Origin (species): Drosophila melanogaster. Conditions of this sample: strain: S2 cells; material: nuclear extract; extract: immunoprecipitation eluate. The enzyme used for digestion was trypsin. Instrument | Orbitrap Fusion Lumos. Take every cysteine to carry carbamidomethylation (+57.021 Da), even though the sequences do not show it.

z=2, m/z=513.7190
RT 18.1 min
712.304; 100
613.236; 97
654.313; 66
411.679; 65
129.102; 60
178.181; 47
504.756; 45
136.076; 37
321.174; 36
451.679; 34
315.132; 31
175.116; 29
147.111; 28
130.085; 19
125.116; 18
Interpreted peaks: 175.12 (y1), 613.24 (y4), 712.30 (y5), 315.13 (b3), 411.68 (y6-H2O^2+), 136.08 (immonium Y)
Shortlist: {"DAQVYCDR": "90%"}
Modified residues: only the fixed ones | Calculated monoisotopic mass: 1025.4236 Da | Precursor mass error: -0.2 ppm | Source protein: LD25575p (P58IPK, Q9VHA8) | Protein positions: 341-348 | Protein's organism: Drosophila melanogaster | Observed mass: 1025.423 Da | Stretches of unproven order: D1-Q3, Y5-D7